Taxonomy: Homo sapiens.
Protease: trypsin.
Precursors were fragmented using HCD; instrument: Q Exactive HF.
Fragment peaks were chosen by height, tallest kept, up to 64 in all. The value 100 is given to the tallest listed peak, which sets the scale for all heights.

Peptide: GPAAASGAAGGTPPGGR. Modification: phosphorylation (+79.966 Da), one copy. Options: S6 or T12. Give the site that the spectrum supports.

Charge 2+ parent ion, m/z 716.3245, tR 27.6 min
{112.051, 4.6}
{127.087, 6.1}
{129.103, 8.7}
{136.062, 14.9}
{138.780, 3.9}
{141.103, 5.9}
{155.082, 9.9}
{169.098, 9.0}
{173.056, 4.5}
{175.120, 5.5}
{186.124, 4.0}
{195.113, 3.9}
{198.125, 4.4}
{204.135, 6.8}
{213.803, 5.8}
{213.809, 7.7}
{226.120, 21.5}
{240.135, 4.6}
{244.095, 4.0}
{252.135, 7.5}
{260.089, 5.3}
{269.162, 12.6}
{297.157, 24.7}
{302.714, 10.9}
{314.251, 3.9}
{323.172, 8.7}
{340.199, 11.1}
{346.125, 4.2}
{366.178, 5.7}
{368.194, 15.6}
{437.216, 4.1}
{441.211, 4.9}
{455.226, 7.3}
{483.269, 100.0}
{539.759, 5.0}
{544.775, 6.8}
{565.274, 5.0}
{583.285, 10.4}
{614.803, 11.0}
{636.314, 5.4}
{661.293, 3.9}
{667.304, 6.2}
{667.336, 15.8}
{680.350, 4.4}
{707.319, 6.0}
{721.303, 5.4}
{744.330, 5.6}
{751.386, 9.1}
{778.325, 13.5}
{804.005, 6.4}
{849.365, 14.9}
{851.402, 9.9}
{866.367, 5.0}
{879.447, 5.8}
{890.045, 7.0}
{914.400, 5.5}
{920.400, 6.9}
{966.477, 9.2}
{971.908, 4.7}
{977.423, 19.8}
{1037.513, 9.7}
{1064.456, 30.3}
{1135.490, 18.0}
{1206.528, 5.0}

The modification must be on T12, not on S6, to fit y8 at 778.325, y9 at 849.365 and y11 at 977.423. The modified site is T12, giving GPAAASGAAGGT(+79.97)PPGGR.

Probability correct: 99%
What each peak is: a2 127.09; internal PA-CO 141.10; b2 155.08; internal PA 169.10; y1 175.12; internal PP 195.11; a3 198.13; b3 226.12; internal PAA 240.14; internal PPG 252.14; a4 269.16; b4 297.16; a5 340.20; b5 368.19; b6-H2O 437.22; b6 455.23; y5 483.27; b8-H2O 565.27; b8 583.29; b9-H2O 636.31; parent-H3PO4(2+) 667.34; y8-H3PO4 680.35; parent-H2O(2+) 707.32; y7 721.30; y9-H3PO4 751.39; y8 778.33; y9 849.37; b12-H3PO4 851.40; y11-H3PO4 879.45; y10 920.40; y12-H3PO4 966.48; y11 977.42; y13-H3PO4 1037.51; y12 1064.46; y13 1135.49; y14 1206.53